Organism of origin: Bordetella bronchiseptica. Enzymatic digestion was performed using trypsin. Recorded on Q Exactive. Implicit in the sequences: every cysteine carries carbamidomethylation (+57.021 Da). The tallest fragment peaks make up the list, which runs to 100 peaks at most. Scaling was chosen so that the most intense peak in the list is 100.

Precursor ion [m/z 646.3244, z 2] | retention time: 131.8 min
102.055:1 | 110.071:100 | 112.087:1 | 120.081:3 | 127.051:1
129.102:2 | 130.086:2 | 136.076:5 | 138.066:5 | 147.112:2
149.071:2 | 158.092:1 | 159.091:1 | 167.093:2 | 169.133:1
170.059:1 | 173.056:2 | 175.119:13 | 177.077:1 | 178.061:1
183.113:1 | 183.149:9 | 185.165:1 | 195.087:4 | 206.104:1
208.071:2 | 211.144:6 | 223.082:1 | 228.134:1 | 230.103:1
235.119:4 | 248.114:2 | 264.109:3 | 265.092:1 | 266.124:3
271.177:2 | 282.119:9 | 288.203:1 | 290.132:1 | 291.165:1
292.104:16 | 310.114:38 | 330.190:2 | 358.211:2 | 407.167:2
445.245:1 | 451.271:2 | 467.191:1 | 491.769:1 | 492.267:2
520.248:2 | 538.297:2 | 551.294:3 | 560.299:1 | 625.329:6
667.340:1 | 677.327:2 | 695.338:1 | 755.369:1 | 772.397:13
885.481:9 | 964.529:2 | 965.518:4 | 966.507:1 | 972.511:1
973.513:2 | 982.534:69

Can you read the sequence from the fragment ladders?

The precursor appears at m/z 646.3244 with charge 2+; its neutral mass is 1290.634 Da.

Reading from the C-terminal end, the y series starts at water plus a proton (19.018):
y1 175.119: +156.101 = R
y2 288.203: +113.084 = L/I
y4 538.297: +250.094 = a gap that fits S + Y (order open)
y5 625.329: +87.032 = S
y6 772.397: +147.068 = F
y7 885.481: +113.084 = L/I
y8 982.534: +97.053 = P
The gap from the last y ion to the whole peptide (MH+) is 309.11, which corresponds to residues left unassigned

The b-ion series, read from the N-terminus, with a start of 1.007 (one proton):
b2 173.056: +172.049 = a gap that fits D + G (order open)
b3 310.114: +137.058 = H
b4 407.167: +97.053 = P
b5 520.248: +113.081 = L/I

Reading, N- to C-terminus: (172.049 Da)HPLFS(250.094 Da)LR (unresolved stretches are given as masses). L stands for leucine or isoleucine, which have the same mass.

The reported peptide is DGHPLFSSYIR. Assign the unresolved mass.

DG accounts for the 172.049 gap (calc. 172.048).
SY accounts for the 250.094 gap (calc. 250.095).
Its calculated mass is 1290.636 Da, and the precursor gives 1290.634.

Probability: 99%
Interpreted peaks: 110.071 is imm H, 982.534 is y8, 310.114 is b3, 292.104 is b3-H2O, 772.397 is y6, 175.119 is y1, 282.119 is a3, 885.481 is y7, 183.149 is internal-PL-CO, 625.329 is y5, 211.144 is internal-PL, 136.076 is imm Y, 195.087 is internal-GH, 235.119 is internal-HP, 551.294 is y9-H2O++, 120.081 is imm F, 964.529 is y8-H2O, 538.297 is y4, 407.167 is b4, 167.093 is internal-GH-CO, 271.177 is y2-NH3, 520.248 is b5, 358.211 is internal-PLF, 173.056 is b2, 158.092 is y1-NH3, 112.087 is imm R-NH3, 755.369 is y6-NH3, 560.299 is y9++, 288.203 is y2, 695.338 is internal-PLFSSY, 491.769 is y8++, 445.245 is internal-PLFS